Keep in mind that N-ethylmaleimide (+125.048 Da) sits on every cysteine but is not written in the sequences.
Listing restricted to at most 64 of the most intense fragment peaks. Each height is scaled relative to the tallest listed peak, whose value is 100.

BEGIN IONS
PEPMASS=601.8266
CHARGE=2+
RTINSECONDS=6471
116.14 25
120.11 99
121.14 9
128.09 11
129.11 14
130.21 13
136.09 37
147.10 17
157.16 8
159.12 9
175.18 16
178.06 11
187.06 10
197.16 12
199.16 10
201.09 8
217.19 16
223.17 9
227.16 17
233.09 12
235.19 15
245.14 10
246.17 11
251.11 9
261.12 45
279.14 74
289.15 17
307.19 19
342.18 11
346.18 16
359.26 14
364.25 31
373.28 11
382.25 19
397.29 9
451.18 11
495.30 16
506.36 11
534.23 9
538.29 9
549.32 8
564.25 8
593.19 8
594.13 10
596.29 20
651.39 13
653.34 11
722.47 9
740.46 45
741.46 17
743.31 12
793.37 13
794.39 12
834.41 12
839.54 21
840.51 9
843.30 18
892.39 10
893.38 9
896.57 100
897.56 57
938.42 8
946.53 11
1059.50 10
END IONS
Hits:
1. [Acetyl]-TYGVSFFLVK [likely, 80%]
Matched peaks: {"116.14": "a1", "120.11": "imm. F", "129.11": "y1-H2O", "136.09": "imm. Y", "147.10": "y1", "246.17": "y2", "279.14": "a2", "289.15": "b2-H2O", "307.19": "b2", "346.18": "b3-H2O", "359.26": "y3", "364.25": "b3", "506.36": "y4", "653.34": "y5", "722.47": "y6-H2O", "740.46": "y6", "741.46": "y6 M+1", "839.54": "y7", "840.51": "y7 M+1", "896.57": "y8", "897.56": "y8 M+1", "1059.50": "y9"}

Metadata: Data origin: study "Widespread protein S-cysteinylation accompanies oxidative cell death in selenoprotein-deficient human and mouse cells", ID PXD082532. The study covers Homo sapiens and Mus musculus. Digested with trypsin. MS instrument: Orbitrap Fusion Lumos | fragmentation: HCD. Expect fragment mass errors of up to 0.5 m/z.